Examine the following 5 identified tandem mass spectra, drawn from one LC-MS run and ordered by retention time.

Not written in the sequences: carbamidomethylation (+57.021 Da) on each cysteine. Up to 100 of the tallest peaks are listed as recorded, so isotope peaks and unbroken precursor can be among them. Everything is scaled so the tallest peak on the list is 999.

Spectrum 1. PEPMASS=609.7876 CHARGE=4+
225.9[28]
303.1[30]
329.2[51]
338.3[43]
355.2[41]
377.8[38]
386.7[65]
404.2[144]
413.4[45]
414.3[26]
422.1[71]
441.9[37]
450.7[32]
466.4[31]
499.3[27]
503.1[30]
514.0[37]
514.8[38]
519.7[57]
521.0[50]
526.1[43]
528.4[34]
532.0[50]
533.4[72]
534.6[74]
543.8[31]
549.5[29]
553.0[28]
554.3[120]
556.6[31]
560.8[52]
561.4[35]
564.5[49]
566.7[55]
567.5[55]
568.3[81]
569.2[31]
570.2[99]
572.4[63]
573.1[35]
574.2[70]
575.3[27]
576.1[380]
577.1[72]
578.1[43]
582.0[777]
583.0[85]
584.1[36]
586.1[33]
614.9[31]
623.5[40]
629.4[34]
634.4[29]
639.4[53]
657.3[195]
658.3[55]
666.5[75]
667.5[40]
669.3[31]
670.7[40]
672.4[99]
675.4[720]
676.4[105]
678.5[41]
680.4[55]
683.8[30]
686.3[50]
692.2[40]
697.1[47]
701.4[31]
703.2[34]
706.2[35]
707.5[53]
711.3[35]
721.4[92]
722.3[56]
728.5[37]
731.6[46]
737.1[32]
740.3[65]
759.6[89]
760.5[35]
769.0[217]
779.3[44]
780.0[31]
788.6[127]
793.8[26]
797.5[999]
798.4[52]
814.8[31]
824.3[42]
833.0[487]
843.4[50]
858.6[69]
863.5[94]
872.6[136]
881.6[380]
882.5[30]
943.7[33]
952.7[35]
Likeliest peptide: DKTSATAPAGGEQDRTESTETGAR (99%)
Share of listed intensity explained: 45% | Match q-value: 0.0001 | Measured neutral mass: 2435.121 Da
Matched peaks: 404.2: y4, 533.4: y5 +E, 634.4: y6 +T, 721.4: y7 +S, 554.3: y10 2+ +RTE, 769.0: y14 2+, 797.5: y15 2+ +G, 833.0: y16 2+ +A, 881.6: y17 2+ +P, 675.4: b7, 843.4: b9 +PA, 788.6: y15-H2O 2+, 657.3: b7-H2O, 872.6: y17-H2O 2+ or a10, 658.3: b7-H2O 13C, 676.4: b7 13C, 722.3: y7 13C

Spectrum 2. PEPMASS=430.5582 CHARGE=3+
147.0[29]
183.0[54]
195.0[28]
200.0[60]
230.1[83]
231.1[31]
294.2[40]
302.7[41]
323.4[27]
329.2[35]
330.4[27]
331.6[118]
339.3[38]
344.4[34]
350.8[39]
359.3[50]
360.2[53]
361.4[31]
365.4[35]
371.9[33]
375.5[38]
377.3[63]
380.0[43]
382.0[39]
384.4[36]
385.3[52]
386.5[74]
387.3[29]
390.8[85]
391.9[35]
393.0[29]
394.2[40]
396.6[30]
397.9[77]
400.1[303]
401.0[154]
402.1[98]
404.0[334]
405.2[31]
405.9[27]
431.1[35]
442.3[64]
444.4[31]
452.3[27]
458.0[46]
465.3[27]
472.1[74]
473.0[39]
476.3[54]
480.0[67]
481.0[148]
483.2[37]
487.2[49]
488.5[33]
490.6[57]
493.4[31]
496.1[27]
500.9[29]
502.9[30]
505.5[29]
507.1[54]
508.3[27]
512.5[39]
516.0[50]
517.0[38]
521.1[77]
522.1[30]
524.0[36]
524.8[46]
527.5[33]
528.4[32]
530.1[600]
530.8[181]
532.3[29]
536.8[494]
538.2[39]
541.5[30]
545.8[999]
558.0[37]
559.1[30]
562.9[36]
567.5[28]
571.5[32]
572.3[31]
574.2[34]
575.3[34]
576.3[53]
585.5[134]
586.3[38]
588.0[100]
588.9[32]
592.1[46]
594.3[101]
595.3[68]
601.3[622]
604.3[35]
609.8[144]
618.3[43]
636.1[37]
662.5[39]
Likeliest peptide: AQEELDKVTEK (99%)
Share of listed intensity explained: 17% | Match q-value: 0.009 | Measured neutral mass: 1288.653 Da
Matched peaks: 377.3: y3 +TEK, 476.3: y4 +V, 604.3: y5 +K, 545.8: y9 2+, 609.8: y10 2+ +Q, 329.2: b3 +AQE

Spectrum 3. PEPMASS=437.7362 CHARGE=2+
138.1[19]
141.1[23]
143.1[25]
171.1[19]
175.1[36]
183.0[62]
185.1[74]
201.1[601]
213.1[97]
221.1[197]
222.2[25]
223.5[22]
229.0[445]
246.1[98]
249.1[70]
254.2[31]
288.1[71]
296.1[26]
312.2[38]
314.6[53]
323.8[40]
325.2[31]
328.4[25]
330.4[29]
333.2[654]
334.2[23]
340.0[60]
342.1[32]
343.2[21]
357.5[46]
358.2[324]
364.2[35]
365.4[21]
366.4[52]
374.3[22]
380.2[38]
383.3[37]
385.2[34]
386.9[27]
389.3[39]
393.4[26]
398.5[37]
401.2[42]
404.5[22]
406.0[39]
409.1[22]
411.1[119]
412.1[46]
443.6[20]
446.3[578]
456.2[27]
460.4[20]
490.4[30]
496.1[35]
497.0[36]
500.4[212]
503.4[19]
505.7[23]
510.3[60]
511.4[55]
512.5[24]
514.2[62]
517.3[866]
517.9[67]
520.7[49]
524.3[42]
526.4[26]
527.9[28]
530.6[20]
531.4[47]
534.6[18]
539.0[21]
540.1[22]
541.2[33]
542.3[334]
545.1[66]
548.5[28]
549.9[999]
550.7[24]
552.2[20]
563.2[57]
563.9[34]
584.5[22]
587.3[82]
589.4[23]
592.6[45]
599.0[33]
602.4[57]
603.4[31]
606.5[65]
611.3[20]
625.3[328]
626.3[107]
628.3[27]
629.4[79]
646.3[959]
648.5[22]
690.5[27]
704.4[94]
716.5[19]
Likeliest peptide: DLEAISAR (99%)
Share of listed intensity explained: 53% | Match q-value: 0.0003 | Measured neutral mass: 873.458 Da
Matched peaks: 175.1: y1 +R, 246.1: y2 +A, 333.2: y3 +S, 446.3: y4 +I, 517.3: y5 +A, 646.3: y6 +E, 229.0: b2 +DL, 358.2: b3 +E, 542.3: b5 +AI, 500.4: y5-NH3, 628.3: y6-H2O, 411.1: b4-H2O, 611.3: b6-H2O, 201.1: a2, 412.1: b4-H2O 13C

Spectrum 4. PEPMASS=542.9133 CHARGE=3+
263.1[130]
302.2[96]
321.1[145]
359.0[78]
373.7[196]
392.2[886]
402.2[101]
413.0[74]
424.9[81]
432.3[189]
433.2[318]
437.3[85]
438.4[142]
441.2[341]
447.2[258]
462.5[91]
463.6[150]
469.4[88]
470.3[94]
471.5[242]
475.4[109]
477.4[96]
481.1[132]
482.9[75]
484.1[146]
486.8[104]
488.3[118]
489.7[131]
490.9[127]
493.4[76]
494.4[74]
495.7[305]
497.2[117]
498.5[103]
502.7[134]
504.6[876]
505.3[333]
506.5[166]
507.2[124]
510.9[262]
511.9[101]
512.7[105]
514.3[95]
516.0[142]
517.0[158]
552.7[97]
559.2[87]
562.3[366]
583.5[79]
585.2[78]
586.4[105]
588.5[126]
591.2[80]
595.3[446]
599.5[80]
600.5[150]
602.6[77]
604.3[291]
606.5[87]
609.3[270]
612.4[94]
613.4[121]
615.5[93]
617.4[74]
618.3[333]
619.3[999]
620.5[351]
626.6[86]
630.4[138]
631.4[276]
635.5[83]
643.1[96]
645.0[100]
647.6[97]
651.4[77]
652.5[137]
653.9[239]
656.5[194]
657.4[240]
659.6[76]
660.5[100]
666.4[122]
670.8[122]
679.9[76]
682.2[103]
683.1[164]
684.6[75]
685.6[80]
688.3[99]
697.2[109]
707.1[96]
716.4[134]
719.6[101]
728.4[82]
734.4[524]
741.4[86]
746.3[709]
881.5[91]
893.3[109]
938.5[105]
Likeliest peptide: MHQSFDFDGGIASSK (99%)
Share of listed intensity explained: 42% | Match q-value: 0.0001 | Measured neutral mass: 1625.718 Da
Matched peaks: 321.1: y3 +SSK, 392.2: y4 +A, 505.3: y5 +I, 562.3: y6 +G, 619.3: y7 +G, 734.4: y8 +D, 881.5: y9 +F, 441.2: y9 2+, 679.9: y13 2+, 746.3: b6, 373.7: b6 2+, 893.3: b7 +F, 447.2: b7 2+, 504.6: b8 2+ +D, 618.3: b11 2+ +GGI, 653.9: b12 2+ +A, 488.3: y5-NH3, 495.7: b8-H2O 2+, 620.5: y7 13C

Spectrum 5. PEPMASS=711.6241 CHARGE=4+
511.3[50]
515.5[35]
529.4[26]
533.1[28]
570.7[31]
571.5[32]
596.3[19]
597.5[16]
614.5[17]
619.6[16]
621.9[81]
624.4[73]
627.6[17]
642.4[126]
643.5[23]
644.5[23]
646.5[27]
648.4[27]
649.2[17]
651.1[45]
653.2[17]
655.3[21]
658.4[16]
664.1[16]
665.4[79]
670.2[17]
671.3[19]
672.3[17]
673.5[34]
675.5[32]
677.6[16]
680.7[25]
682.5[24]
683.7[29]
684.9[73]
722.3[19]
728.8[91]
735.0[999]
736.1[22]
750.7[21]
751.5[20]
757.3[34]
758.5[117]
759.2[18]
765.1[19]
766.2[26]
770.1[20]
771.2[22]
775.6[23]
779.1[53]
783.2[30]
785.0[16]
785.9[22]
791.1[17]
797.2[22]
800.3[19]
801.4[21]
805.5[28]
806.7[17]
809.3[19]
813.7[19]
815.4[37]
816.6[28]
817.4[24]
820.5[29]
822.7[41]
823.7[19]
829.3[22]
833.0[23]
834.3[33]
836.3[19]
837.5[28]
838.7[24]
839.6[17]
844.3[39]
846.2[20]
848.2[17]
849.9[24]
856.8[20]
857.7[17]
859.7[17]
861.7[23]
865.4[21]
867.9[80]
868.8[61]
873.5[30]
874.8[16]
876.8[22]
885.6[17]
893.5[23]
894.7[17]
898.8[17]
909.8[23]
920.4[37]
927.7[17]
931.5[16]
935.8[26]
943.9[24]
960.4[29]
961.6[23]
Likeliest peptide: LSLWAAPPGPPLSGGLSPDSKPGGAPSSSR (99%)
Share of listed intensity explained: 35% | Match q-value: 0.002 | Measured neutral mass: 2842.467 Da
Matched peaks: 815.4: y9, 621.9: y13 2+, 735.0: y24 3+, 642.4: b6, 893.5: b9 +PPG, 728.8: y24-H2O 3+ or b23 3+, 643.5: b6 13C

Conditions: The study's record names Mus musculus and Rattus norvegicus. Sample conditions: material: brain membrane fraction; treatment: control IgG affinity purification; method: Orbitrap Elite, CID top10. Enzymatic digestion was performed using trypsin. Frag. method: CID. Fragments were measured at unit resolution, so match them within 0.5 m/z.